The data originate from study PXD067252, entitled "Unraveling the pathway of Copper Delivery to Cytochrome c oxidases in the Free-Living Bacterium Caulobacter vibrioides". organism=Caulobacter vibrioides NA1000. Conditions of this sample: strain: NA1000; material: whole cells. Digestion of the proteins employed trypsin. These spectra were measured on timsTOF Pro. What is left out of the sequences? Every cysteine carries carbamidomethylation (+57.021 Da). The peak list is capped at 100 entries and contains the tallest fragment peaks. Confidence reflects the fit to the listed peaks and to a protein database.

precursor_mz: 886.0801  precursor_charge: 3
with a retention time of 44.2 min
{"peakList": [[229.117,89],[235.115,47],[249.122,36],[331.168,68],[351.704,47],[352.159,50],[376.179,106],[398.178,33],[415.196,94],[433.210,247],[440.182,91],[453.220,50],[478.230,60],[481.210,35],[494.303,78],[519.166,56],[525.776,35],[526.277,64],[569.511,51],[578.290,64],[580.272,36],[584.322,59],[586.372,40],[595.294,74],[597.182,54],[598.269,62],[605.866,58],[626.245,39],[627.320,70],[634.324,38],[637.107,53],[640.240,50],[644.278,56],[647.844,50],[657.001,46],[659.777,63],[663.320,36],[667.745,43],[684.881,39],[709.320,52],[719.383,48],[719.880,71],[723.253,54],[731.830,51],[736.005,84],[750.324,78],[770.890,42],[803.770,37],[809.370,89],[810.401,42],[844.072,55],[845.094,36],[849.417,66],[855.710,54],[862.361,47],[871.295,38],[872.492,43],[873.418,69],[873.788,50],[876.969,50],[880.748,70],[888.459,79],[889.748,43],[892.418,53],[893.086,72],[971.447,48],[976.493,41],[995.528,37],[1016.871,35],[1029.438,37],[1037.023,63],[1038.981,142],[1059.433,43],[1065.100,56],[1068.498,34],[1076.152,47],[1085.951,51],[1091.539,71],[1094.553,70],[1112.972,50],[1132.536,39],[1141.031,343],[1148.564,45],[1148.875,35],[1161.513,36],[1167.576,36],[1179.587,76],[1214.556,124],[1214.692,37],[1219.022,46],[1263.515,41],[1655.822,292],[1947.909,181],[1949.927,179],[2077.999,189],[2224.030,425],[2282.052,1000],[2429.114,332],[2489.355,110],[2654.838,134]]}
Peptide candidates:
  DLFGFEYEDFTLEGYQAHPHIK (prob. 99%)
Molecular formula: C125H170N28O37
Calculated mass: 2655.2282 Da
Bonds covered: 12 of 21
Protein: Thymidylate synthase (thyA, Q9A6H0)
Residues: 253-274
Protein's organism: Caulobacter vibrioides
Neutral mass: 2655.218 Da
Peak annotations:
mz,ion
229.117,b2
351.704,y6^2
415.196,b4-H2O
433.210,b4
440.182,internal FEY
481.210,internal FGFE
494.303,y4
525.776,y9^2
580.272,b5
709.320,b6
770.890,y13^2
976.493,y8-NH3
1038.981,y17^2
1132.536,y19-NH3^2
1141.031,y19^2
1179.587,y10
1214.556,y20^2
1263.515,b10
1655.822,y14
1947.909,y16
2224.030,y18